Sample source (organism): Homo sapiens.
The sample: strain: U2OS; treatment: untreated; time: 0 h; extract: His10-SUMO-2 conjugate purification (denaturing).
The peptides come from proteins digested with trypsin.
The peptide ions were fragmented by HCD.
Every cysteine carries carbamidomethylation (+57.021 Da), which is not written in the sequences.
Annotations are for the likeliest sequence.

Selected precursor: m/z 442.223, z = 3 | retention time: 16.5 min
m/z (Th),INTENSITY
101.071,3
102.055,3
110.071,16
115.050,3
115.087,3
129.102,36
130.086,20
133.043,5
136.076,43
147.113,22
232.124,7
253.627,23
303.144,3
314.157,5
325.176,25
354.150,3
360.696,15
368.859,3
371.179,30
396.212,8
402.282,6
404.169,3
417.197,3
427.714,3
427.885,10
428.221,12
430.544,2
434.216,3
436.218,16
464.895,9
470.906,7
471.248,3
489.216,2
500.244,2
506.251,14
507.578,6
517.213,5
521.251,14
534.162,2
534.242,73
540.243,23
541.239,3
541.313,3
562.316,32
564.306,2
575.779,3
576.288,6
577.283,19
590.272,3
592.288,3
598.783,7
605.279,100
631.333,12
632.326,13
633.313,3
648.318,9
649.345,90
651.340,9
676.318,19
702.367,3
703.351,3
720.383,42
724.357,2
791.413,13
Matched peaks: {"129.10": "y1-H2O", "130.09": "y1-NH3", "133.04": "Imm-C(cam)", "136.08": "Imm-Y", "147.11": "y1", "303.14": "b5²⁺", "314.16": "b2", "325.18": "y5²⁺", "354.15": "b3-NH3", "360.70": "y6²⁺", "371.18": "b3", "396.21": "y7²⁺", "402.28": "y3", "404.17": "int. SCR", "436.22": "prec-H2O³⁺", "506.25": "y9²⁺", "517.21": "b4-NH3", "534.24": "b4", "540.24": "b9²⁺", "562.32": "y4", "577.28": "a5", "605.28": "b5", "631.33": "y5-H2O", "648.32": "a6", "649.35": "y5", "676.32": "b6", "702.37": "y6-H2O", "703.35": "y6-NH3", "720.38": "y6", "791.41": "y7"}
Candidates:
1. [+43.0058]-NRGYAASCRVK (confident, 99%)
Mods: carbamylation on the N-terminus
Monoisotopic mass: 1323.6466 Da
Share of listed intensity explained: 78%
Cleavages seen: 9 of 10
Order not shown by the fragments: N1-R2